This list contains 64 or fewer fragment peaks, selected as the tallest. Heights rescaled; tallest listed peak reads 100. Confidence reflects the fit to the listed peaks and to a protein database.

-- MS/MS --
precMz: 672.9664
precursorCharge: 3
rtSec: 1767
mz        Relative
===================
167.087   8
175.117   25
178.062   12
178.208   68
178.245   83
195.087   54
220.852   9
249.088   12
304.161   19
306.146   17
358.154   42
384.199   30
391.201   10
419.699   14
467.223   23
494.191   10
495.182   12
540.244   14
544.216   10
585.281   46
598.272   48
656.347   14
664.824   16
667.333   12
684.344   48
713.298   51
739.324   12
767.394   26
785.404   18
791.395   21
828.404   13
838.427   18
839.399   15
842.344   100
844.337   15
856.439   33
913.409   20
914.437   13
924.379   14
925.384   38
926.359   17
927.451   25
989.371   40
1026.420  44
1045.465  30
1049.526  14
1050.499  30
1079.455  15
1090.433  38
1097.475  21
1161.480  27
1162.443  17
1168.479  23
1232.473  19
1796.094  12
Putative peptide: GHYLNVTAATM[+15.9949]EDMYER [99%]
Elemental formula: C85H129N23O30S2
Theoretical neutral mass: 2015.8717 Da
Precursor error: +2.8 ppm
Intensity explained: 56%
Backbone bonds with an ion: 14 of 16
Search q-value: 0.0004
Measured neutral mass: 2015.877 Da
Residues the ladder does not order: G1-H2, L4-N5
Ions assigned:
175.117	y1
195.087	b2
304.161	y2
358.154	b3
384.199	b7-H2O²⁺
391.201	YLN internal
467.223	y3
495.182	y7²⁺
585.281	b5
598.272	y4
667.333	b6-NH3
684.344	b6
713.298	y5
767.394	b7-H2O
785.404	b7
838.427	b8-H2O
839.399	b8-NH3
842.344	y6
856.439	b8
927.451	b9
989.371	y7
1026.420	y8-CH4SO
1090.433	y8
1232.473	y10

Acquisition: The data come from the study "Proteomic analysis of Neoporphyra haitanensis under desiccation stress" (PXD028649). Source species: Pyropia haitanensis. Conditions of this sample: material: thalli; treatment: hydrated (control). The digest was prepared with trypsin. These are HCD spectra acquired on Orbitrap Fusion Lumos.